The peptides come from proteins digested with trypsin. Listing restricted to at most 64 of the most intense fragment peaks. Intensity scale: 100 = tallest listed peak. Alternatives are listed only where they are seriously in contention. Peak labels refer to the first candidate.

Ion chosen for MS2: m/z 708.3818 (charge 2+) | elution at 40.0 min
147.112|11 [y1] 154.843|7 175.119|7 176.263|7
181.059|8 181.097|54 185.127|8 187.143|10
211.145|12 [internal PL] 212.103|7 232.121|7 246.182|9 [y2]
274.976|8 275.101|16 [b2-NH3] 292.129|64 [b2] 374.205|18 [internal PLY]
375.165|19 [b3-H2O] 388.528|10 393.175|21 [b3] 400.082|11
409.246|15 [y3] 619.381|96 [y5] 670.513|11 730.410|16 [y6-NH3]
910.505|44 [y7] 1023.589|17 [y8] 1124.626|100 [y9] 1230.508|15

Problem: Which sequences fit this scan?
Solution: {"YQTLYQPLYVK": "99%"}